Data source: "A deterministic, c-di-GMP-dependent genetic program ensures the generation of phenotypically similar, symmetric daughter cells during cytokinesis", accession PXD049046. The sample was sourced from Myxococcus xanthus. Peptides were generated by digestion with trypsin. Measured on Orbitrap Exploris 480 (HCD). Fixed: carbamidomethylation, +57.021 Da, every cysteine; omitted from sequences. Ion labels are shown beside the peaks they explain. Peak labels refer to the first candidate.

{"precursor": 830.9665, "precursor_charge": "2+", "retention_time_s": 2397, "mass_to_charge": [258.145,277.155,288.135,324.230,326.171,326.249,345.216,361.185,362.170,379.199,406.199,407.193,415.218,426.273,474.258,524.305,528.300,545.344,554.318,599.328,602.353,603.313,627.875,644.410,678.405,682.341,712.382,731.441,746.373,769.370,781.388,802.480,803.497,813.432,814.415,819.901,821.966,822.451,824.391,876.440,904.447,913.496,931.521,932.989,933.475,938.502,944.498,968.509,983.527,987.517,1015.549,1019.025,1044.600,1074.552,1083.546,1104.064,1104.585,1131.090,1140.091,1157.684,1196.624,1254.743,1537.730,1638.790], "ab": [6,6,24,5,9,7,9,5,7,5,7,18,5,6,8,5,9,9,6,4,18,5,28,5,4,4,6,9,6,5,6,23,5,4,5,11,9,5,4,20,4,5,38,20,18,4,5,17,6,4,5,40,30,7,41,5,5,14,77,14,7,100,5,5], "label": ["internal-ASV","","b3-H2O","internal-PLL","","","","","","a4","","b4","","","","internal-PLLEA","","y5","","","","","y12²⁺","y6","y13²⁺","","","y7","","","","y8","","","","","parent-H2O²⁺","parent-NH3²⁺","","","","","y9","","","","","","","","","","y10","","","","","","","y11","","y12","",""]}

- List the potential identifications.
  ASFTPLLEASVASVLR
Est. probability: 99%

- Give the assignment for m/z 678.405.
  m/z 678.405 is identified as y13²⁺, representing the last 13 residues (TPLLEASVASVLR), charge 2+.

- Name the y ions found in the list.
  y5, y6, y7, y8, y9, y10, y11, y12 and y13.